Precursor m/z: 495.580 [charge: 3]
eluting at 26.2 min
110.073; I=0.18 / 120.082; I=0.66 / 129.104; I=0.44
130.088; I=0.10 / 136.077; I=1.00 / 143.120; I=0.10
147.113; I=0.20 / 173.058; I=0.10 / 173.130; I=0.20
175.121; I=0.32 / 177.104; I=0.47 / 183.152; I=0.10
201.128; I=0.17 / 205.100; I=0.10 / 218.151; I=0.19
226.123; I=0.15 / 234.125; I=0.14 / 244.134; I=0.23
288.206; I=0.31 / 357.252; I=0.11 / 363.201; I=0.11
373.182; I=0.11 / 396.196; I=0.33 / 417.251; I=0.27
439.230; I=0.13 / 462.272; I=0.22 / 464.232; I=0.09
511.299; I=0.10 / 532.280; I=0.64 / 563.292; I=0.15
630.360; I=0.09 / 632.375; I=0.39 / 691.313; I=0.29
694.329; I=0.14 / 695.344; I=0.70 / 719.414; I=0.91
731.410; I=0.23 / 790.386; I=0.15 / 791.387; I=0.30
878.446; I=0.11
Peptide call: GFDKENVYDELR
Confidence in the match: firm
Could also be: none found
Formula: C65H97N17O23; Calculated monoisotopic mass: 1483.6943 Da; Explained intensity: 48%; Protein match: SWI/SNF-related matrix-associated actin-dependent regulator of chromatin subfamily A member 5 (SMARCA5, O60264); Taxon: Homo sapiens; Termini: one end was not made by the enzyme; Residues whose order the peaks leave open: G1-F2, D3-N6
Labelled peaks: [(120.08, "F immonium"), (136.08, "Y immonium"), (175.12, "y1"), (177.10, "a2"), (205.10, "b2"), (244.13, "internal DK"), (288.21, "y2"), (417.25, "y3"), (532.28, "y4"), (691.31, "b6"), (695.34, "y5"), (790.39, "b7")]

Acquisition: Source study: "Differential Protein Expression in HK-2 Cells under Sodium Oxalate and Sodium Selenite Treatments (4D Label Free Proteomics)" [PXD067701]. Material from Homo sapiens was analysed. Conditions of this sample: strain: HK-2; material: cells. Digestion enzyme: trypsin. Setup: Q Exactive, HCD.